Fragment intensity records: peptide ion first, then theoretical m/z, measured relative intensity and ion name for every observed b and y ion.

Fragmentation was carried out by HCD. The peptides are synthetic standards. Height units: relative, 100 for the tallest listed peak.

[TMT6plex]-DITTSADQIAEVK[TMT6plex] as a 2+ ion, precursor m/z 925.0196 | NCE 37
345.1971 = 100 <b1>
376.2757 = 77 <y1>
458.2812 = 41 <b2>
475.3441 = 52 <y2>
559.3289 = 35 <b3>
604.3867 = 29 <y3>
660.3766 = 23 <b4>
675.4238 = 46 <y4>
747.4086 = 20 <b5>
788.5079 = 15 <y5>
818.4457 = 13 <b6>
916.5665 = 25 <y6>
933.4727 = 52 <b7>
1031.5934 = 9 <y7>
1061.5312 = 36 <b8>
1102.6306 = 7 <y8>
1174.6154 = 16 <b9>
1189.6626 = 9 <y9>
1245.6525 = 11 <b10>
1290.7102 = 7 <y10>
1374.6949 = 13 <b11>
1391.7579 = 8 <y11>
1473.7634 = 5 <b12>
1504.8420 = 4 <y12>

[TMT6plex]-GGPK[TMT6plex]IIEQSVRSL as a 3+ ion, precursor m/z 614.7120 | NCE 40
132.1019 = 11 <y1>
219.1339 = 17 <y2>
287.1917 = 23 <b1>
344.2131 = 25 <b2>
375.2350 = 11 <y3>
399.7655 = 74 <b4++>
441.2659 = 2 <b3>
456.3076 = 100 <b5++>
474.3035 = 10 <y4>
512.8496 = 74 <b6++>
561.3355 = 16 <y5>
641.4002 = 67 <b8++>
684.9162 = 48 <b9++>
689.3940 = 35 <y6>
734.4504 = 15 <b10++>
749.9614 = 13 <y11++>
778.4721 = 15 <y12++>
818.4366 = 30 <y7>
931.5208 = 26 <y8>
1024.6919 = 3 <b6>
1044.6047 = 12 <y9>

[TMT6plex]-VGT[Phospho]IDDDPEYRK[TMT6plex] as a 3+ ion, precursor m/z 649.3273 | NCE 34
329.2386 = 3 <b1>
348.2237 = 13 <y3++>
376.2757 = 2 <y1>
386.2601 = 1 <b2>
461.2714 = 100 <y5++>
518.7849 = 8 <y6++>
576.2983 = 4 <y7++>
690.3538 = 3 <y9++>
795.3851 = 1 <b5>
910.4120 = 1 <b6>
1025.4390 = 5 <b7>

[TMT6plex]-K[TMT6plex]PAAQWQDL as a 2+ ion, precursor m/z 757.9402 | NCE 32
132.1019 = 5 <y1>
247.1288 = 4 <y2>
375.1874 = 5 <y3>
413.7812 = 8 <b4++>
477.8105 = 53 <b5++>
561.2667 = 4 <y4>
570.8502 = 39 <b6++>
587.4281 = 49 <b1>
634.8794 = 64 <b7++>
692.3929 = 100 <b8++>
755.5180 = 4 <b3>
826.5551 = 12 <b4>
928.4523 = 12 <y8>
954.6136 = 25 <b5>
1140.6930 = 9 <b6>

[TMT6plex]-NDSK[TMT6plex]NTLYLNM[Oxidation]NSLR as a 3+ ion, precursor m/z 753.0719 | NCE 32
175.1190 = 60 <y1>
452.2686 = 20 <b4++>
459.2401 = 80 <b2>
509.2901 = 20 <b5++>
559.8140 = 60 <b6++>
616.3560 = 100 <b7++>
697.8876 = 100 <b8++>
754.4297 = 60 <b9++>
811.4511 = 40 <b10++>
899.9878 = 40 <y13++>
1026.5037 = 20 <y8>

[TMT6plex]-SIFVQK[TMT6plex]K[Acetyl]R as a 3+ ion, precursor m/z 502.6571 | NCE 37
175.1190 = 42 <y1>
317.2022 = 24 <b1>
345.2245 = 3 <y2>
415.7741 = 3 <y4++>
430.2863 = 28 <b2>
465.3083 = 7 <y5++>
538.8425 = 16 <y6++>
577.3547 = 38 <b3>
581.3734 = 31 <b6++>
595.3846 = 16 <y7++>
666.4262 = 30 <b7++>
676.4232 = 100 <b4>
702.4824 = 4 <y3>
804.4817 = 5 <b5>
830.5410 = 4 <y4>
929.6094 = 3 <y5>
1076.6777 = 2 <y6>

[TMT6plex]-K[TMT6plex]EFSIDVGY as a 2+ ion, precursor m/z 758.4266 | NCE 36
182.0812 = 3 <y1>
239.1026 = 3 <y2>
475.7892 = 12 <b4++>
532.3312 = 4 <b5++>
587.4281 = 2 <b1>
589.8447 = 100 <b6++>
639.3789 = 6 <b7++>
667.8896 = 6 <b8++>
716.4707 = 2 <b2>
863.5391 = 1 <b3>
950.5712 = 3 <b4>
1178.6821 = 6 <b6>

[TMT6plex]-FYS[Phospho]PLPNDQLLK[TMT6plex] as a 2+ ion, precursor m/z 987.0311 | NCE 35
376.2757 = 83 <y1>
377.2386 = 49 <b1>
489.3598 = 38 <y2>
528.8162 = 10 <y7++>
540.3019 = 39 <b2>
602.4438 = 26 <y3>
730.5024 = 53 <y4>
845.5294 = 9 <y5>
917.4371 = 13 <b5>
959.5723 = 7 <y6>
1056.6251 = 100 <y7>
1266.7620 = 52 <y9>

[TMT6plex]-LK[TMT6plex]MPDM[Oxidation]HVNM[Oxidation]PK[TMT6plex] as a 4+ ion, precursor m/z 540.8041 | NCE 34
237.1679 = 9 <y2++>
310.6856 = 4 <y3++>
343.2543 = 1 <b1>
350.7597 = 3 <b2++>
367.7071 = 4 <y4++>
376.2757 = 11 <y1>
416.2800 = 6 <b3++>
417.2413 = 1 <y5++>
443.2471 = 26 <b7+++>
473.3285 = 100 <y2>
476.2699 = 8 <b8+++>
485.7707 = 2 <y6++>
514.2842 = 28 <b9+++>
522.3198 = 66 <b5++>
559.2884 = 5 <y7++>
563.2960 = 12 <b10+++>
595.8375 = 30 <b6++>
620.3639 = 6 <y3>
664.3669 = 23 <b7++>
713.9012 = 2 <b8++>
734.4068 = 14 <y4>
770.9227 = 2 <b9++>
833.4752 = 2 <y5>
844.4404 = 1 <b10++>